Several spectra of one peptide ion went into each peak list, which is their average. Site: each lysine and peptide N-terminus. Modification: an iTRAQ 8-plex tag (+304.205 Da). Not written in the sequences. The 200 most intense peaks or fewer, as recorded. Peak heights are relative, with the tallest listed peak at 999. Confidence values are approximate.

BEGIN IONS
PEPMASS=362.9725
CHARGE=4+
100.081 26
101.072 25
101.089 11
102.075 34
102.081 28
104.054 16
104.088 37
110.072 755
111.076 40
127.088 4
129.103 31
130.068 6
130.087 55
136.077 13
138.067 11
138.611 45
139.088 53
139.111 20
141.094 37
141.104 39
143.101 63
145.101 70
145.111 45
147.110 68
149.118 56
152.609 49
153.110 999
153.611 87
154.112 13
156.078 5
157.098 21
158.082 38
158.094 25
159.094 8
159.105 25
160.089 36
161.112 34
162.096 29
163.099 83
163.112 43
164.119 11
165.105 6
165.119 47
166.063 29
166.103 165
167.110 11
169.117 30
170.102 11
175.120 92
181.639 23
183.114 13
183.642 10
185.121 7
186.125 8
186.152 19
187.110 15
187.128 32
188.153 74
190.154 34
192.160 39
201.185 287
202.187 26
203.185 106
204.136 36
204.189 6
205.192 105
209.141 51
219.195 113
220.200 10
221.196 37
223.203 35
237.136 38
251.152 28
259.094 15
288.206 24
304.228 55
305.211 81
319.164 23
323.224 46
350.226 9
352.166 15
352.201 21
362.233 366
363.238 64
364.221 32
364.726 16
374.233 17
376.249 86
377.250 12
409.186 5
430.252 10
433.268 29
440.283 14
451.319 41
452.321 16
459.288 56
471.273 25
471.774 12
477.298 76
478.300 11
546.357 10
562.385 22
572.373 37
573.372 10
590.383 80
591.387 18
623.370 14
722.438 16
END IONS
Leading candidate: ATIHVDGK, very high, 99%
Elemental formula: C50[13C]14H109N17[15N]2O18 | Calculated mass: 1447.8608 Da | Cleavages seen: 7 of 7 | Protein match: NADH-quinone oxidoreductase subunit G (nuoG, P33602) | Organism: Escherichia coli | Order not fixed by the main ion series: none
Fragment assignments:
H immonium: 110.072
b1: 376.249
cleaved tag: 305.211
b3: 590.383
b2: 477.298
b2-18: 459.288
y1: 451.319
H immonium M+1: 111.076
b3-18: 572.373
b6^2: 471.273
a3: 562.385
TIH internal: 352.201
b3 M+1: 591.387
y1 M+1: 452.321
y4: 722.438
HVD internal: 352.166
y3: 623.370
b1 M+1: 377.250
b6^2 M+1: 471.774
b2 M+1: 478.300
y5^2: 430.252
b3-18 M+1: 573.372
IHV internal: 350.226
HVDG internal: 409.186

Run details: The sample is from Escherichia coli. Ion dissociation was performed by HCD.